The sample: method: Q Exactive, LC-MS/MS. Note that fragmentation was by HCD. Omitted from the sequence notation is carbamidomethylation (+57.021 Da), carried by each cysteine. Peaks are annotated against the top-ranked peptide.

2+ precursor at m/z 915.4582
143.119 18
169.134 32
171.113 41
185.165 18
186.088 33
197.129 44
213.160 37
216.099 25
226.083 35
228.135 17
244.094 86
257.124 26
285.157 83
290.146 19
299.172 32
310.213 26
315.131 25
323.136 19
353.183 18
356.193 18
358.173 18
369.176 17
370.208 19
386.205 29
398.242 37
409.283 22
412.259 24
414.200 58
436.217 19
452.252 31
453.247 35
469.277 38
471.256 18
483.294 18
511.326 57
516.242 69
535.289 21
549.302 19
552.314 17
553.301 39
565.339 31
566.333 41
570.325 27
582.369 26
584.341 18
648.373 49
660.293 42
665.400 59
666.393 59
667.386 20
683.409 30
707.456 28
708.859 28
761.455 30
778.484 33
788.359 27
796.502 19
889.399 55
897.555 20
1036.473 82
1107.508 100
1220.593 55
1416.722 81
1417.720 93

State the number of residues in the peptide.
Peptide length = 17 residues.

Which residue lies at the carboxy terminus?
Residue: aspartate (D).

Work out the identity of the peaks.
143.12 -> a(2) | 171.11 -> b(2) | 285.16 -> b(3) | 290.15 -> y(2) | 310.21 -> int PVL | 315.13 -> int ANE | 386.21 -> a(4) | 414.20 -> b(4) | 516.24 -> y(4) | 660.29 -> y(6) | 708.86 -> y(13) 2+ | 788.36 -> y(7) | 889.40 -> y(8) | 1036.47 -> y(9) | 1107.51 -> y(10) | 1220.59 -> y(11) | 1416.72 -> y(13) | 1417.72 -> y(13) isotope

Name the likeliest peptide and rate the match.
* VANEPVLAFTQGSPERD (confident)

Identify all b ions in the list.
b2, b3 and b4.

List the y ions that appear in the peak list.
y2, y4, y6, y7, y8, y9, y10, y11 and y13.

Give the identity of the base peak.
Ion: y(10). m/z: 1107.508. Corresponds to the last 10 residues (AFTQGSPERD), charge 1+.

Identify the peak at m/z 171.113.
It is b(2) at m/z 171.113: the first 2 residues (VA), charge 1+.